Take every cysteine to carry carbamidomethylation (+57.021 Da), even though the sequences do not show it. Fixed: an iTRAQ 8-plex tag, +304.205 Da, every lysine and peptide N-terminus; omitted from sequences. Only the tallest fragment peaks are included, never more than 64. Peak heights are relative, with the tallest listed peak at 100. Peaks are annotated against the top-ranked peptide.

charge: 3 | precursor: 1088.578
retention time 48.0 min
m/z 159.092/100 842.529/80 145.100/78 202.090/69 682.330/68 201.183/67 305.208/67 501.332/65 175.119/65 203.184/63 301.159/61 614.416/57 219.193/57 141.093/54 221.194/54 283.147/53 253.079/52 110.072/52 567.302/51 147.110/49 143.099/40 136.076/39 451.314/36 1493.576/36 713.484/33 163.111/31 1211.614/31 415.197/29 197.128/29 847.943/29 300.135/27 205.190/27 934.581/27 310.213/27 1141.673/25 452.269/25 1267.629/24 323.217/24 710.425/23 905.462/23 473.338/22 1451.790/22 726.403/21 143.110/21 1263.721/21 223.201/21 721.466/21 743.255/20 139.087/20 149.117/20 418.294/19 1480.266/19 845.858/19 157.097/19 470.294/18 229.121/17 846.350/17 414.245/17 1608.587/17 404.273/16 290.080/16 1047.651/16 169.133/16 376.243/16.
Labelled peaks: y1 = 175.119, a2 = 473.338, b2 = 501.332, b3 = 614.416, b4 = 713.484, y3 = 721.466, y10^2+ = 726.403, b5 = 842.529, y12^2+ = 847.943, y13^2+ = 905.462, y5 = 934.581, y6 = 1047.651, b8 = 1141.673, y19^2+ = 1211.614, y8 = 1263.721, y20-NH3^2+ = 1267.629, y10 = 1451.790
Sequence: PVIVEPMAVVDDNEGMSEINVNKR
Match probability: 99%
Other contenders: none in contention
PTMs: only the fixed ones
Share of listed intensity explained: 25%
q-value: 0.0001
Organism: Penaeus vannamei
Neutral mass: 3262.712 Da

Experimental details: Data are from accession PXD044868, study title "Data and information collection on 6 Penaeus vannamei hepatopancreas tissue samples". Sample: Penaeus vannamei. Proteolysis: trypsin. Tandem mass spectra were obtained on Q Exactive HF.